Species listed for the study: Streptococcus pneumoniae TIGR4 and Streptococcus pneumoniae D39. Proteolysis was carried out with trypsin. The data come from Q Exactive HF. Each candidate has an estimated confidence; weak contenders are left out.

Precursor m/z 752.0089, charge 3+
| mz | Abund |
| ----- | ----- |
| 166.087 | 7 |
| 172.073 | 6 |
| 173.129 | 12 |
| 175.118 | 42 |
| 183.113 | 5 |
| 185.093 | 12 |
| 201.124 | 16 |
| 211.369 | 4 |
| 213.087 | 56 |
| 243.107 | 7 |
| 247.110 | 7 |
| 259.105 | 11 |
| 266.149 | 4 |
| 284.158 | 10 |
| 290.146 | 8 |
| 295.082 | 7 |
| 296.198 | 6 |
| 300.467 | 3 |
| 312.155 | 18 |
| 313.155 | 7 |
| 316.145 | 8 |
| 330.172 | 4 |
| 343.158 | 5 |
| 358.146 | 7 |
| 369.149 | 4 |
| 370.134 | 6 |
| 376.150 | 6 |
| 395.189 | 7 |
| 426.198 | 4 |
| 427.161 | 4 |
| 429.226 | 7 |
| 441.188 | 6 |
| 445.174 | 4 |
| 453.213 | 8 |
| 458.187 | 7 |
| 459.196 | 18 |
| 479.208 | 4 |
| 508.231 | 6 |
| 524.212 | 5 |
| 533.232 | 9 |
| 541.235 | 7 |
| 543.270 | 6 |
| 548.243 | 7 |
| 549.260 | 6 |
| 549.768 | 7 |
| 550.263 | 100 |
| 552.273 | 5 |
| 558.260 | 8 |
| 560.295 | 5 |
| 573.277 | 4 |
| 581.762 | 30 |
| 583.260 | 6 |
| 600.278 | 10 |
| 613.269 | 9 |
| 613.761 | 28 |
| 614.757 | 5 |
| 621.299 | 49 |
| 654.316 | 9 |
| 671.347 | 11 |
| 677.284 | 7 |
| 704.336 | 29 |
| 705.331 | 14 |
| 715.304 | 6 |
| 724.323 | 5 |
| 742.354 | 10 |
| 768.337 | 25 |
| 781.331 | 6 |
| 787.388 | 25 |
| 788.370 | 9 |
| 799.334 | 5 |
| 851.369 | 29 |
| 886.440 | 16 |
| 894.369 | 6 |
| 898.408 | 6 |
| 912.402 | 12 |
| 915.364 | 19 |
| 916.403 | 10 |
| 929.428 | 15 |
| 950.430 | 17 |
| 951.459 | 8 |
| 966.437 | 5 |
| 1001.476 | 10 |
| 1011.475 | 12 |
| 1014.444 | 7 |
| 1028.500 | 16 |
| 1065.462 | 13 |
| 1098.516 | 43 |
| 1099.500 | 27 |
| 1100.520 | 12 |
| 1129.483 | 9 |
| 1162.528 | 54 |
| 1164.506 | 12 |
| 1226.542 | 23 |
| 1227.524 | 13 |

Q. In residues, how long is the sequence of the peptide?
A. Residue count: 20.

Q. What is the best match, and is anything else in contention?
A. LSLDNQSGNVPDVM[Oxidation]M[Oxidation]APYDR
Assignment confidence: 0.99

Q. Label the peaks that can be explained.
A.
173.129,a(2)
175.118,y(1)
183.113,b(2)-18
201.124,b(2)
259.105,internal SGN
290.146,y(2)
296.198,b(3)-18
312.155,internal VPD
376.150,y(6)-17(2+)
426.198,internal NVPD
429.226,b(4)
453.213,y(3)
458.187,y(7)(2+)
533.232,y(4)-17
543.270,b(5)
550.263,y(4)
581.762,y(10)-64(2+)
613.761,y(10)(2+)
621.299,y(5)
654.316,b(6)-17
671.347,b(6)
704.336,y(6)-64
768.337,y(6)
851.369,y(7)-64
912.402,b(9)-17
915.364,y(7)
929.428,b(9)
1011.475,b(10)-17
1014.444,y(8)
1028.500,b(10)
1065.462,y(9)-64
1129.483,y(9)
1162.528,y(10)-64
1226.542,y(10)

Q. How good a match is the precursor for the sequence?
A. The m/z should be 752.0087 in theory, so the error is +0.3 ppm.

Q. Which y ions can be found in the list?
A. y1, y2, y3, y4, y5, y6, y7, y8, y9 and y10.